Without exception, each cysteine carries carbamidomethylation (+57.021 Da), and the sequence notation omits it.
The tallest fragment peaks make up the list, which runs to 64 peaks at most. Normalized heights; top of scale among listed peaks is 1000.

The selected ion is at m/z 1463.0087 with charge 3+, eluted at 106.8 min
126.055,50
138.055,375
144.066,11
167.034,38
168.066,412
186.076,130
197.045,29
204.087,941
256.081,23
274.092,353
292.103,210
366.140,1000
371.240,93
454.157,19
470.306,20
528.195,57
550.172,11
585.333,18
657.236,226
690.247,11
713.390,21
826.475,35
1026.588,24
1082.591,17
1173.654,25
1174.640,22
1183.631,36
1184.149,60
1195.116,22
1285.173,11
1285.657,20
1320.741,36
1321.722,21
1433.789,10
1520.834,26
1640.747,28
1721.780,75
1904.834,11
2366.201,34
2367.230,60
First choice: VSNQTLSLFFTVLQDVPVR carrying about 2223 Da of N-glycan of unsettled composition, taking the precursor as the M+1 isotope peak (confidence 90%)
What each peak is:
366.140,HexHexNAc
204.087,HexNAc
168.066,HexNAc-2H2O
138.055,HexNAc fragment
186.076,HexNAc-H2O
371.240,y3
528.195,Hex2HexNAc
1183.631,Y1++
826.475,y7
1520.834,y13
1173.654,y10
1026.588,y9
713.390,y6
470.306,y4
585.333,y5
144.066,HexNAc fragment
1285.173,Y2++

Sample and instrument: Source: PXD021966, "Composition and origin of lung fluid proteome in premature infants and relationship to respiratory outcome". Organism(s): Homo sapiens. Recorded for this sample: material: tracheal aspirate; clinical group: intubated premature infant with lung injury. Proteins were cut into peptides with trypsin. Tandem mass spectra were obtained on Q Exactive by means of HCD fragmentation.